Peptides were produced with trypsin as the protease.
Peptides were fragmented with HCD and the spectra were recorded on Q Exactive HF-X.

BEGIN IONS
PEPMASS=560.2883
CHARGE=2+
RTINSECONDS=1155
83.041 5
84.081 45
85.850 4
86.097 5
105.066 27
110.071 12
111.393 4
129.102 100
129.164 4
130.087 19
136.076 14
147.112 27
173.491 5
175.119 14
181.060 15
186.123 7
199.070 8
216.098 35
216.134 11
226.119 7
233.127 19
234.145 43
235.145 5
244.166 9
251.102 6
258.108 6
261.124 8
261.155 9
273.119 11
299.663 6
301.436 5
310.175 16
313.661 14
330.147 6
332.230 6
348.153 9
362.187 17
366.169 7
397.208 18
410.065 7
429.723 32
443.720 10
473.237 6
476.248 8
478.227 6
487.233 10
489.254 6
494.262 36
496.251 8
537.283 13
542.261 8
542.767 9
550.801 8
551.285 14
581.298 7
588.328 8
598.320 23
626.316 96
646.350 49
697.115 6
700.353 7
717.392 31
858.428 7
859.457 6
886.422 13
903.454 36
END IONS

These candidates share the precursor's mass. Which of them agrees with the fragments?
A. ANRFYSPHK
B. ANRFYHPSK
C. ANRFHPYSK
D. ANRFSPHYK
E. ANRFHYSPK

Option: C; peptide: ANRFHPYSK. Match counts for b and y ions: 3 for A, 6 for B, 11 for C, 4 for D and 7 for E.

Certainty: very strong, 98%
Peaks accounted for: 147.112 = y1 | 234.145 = y2 | 397.208 = y3 | 494.262 = y4 | 489.254 = b4 | 626.316 = b5 | 313.661 = b5 2+ | 362.187 = b6 2+ | 886.422 = b7 | 443.720 = b7 2+ | 487.233 = b8 2+ | 129.102 = y1-H2O | 130.087 = y1-NH3 | 216.134 = y2-H2O | 476.248 = y4-H2O | 478.227 = b8-H2O 2+ | 598.320 = a5 | 551.285 = precursor-H2O 2+ | 348.153 = PYS internal | 84.081 = imm(K-NH3) | 110.071 = imm(H) | 136.076 = imm(Y)